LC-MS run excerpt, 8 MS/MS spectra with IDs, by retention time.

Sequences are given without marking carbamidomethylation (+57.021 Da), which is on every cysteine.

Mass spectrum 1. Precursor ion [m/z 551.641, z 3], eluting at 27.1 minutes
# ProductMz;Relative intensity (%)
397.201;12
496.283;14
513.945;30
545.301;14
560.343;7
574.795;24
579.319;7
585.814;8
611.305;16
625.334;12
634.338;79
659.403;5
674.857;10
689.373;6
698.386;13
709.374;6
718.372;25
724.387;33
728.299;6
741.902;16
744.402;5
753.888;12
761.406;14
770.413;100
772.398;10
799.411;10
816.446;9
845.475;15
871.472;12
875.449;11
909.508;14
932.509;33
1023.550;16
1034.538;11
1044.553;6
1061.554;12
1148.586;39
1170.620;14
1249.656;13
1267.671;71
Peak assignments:
496.283  y4
611.305  y5
724.387  y6
909.508  y8
1023.550  y9
1170.620  y10
585.814  y10++
1267.671  y11
634.338  y11++
698.386  y12++
741.902  y13++
770.413  y14++
513.945  y14+++
744.402  b7
579.319  b11++
1249.656  y11-H2O
625.334  y11-H2O++
689.373  y12-H2O++
761.406  y14-H2O++
Candidates:
* IGSKPFNGKLDVYSK (0.99)
Elemental formula: C76H121N19O22
Probable co-eluting peptide: FASSLSESGEVKVEGK, charge 3, m/z 551.95; its peaks: y5 560.343, y8 845.475, y9 932.509, y10 1061.554, y11 1148.586

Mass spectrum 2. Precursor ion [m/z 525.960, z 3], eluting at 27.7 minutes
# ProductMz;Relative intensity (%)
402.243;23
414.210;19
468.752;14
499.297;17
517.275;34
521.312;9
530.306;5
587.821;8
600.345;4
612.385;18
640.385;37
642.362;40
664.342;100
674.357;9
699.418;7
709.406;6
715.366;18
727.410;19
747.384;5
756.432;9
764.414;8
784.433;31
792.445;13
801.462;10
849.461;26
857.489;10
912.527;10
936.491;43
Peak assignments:
402.243  y3
517.275  y4
664.342  y5
792.445  y6
849.461  y7
936.491  y8
468.752  y8++
414.210  b4
640.385  b6
727.410  b7
784.433  b8
912.527  b9
530.306  b10++
587.821  b11++
709.406  b7-H2O
612.385  a6
699.418  a7
Candidates:
* ARDAILSGKFDQVR (0.99)
Elemental formula: C68H114N22O21

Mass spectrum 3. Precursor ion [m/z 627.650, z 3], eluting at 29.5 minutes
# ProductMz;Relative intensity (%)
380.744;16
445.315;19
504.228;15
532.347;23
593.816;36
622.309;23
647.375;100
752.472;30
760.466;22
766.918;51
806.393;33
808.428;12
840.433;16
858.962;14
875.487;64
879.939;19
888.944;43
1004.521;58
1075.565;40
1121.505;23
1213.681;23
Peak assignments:
445.315  y4
532.347  y5
647.375  y6
760.466  y7
875.487  y8
1004.521  y9
1075.565  y10
766.918  y14++
840.433  y15++
808.428  y15-CH4SO++
Candidates:
* NSM[+15.9949]SEKLAEDIDSAVKK (0.99)
Elemental formula: C77H133N21O31S

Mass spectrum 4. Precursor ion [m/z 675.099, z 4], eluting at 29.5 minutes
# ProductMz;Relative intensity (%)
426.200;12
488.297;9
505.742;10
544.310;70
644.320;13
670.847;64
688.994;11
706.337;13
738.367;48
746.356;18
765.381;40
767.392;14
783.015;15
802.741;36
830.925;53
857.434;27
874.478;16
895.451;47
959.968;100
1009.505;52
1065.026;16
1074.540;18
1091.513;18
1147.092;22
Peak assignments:
874.478  y8
544.310  y10++
738.367  y14++
830.925  y16++
895.451  y17++
959.968  y18++
1009.505  y19++
802.741  y22+++
1065.026  y20-NH3++
670.847  p-NH3++++
Candidates:
* KYIFQVEEGKEGSDGRPSVGPVYR (0.90)
Elemental formula: C120H185N33O38

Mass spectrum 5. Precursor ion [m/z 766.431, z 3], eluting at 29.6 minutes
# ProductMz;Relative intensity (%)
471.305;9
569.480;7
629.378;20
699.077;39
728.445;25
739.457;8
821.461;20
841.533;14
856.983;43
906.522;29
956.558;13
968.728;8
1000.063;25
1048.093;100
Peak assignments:
471.305  y4
629.378  y6
728.445  y7
841.533  y8
821.461  y15++
856.983  y16++
906.522  y17++
1048.093  y20++
Candidates:
* TTPSVVAMNQKGELLVGTPAKR (0.90)
Elemental formula: C99H173N29O31S

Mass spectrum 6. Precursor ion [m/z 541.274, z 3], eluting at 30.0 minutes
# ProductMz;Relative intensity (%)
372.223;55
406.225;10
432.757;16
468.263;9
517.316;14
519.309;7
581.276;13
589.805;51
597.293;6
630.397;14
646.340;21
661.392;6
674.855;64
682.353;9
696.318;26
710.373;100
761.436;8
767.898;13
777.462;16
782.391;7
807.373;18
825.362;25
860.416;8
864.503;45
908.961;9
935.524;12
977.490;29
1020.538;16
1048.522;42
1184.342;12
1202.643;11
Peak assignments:
372.223  y4
589.805  y10++
646.340  y11++
674.855  y12++
710.373  y13++
767.898  y14++
581.276  b10-H2O++
Candidates:
* SDAGITYREWAPGAK (0.90)
Elemental formula: C72H108N20O23

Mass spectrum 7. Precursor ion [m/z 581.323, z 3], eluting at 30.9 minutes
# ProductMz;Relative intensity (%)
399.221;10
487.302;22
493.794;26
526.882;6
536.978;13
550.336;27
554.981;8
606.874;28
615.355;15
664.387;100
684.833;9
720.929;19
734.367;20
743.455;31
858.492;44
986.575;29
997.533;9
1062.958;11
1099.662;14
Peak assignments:
487.302  y4
615.355  y5
743.455  y6
858.492  y7
986.575  y8
493.794  y8++
1099.662  y9
550.336  y9++
606.874  y10++
664.387  y11++
720.929  y12++
Candidates:
* DEGIDLLKDKQALQR (0.99)
Elemental formula: C74H128N22O26

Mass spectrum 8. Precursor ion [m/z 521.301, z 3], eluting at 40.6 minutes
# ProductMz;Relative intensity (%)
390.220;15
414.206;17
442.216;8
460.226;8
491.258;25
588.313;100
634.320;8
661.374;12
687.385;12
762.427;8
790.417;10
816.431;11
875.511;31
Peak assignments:
390.220  y3
491.258  y4
588.313  y5
687.385  y6
816.431  y7
875.511  b7
Candidates:
* LKLPFFEVPTGWK (0.90)
Elemental formula: C79H116N16O17

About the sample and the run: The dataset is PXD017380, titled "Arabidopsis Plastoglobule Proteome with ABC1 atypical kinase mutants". The specimen is from Arabidopsis thaliana. Recorded for this sample: strain: Col-0; time: 2.5 weeks growth; medium: soil, 16 hour photoperiod. The proteins were cleaved with trypsin. Acquired on Q Exactive.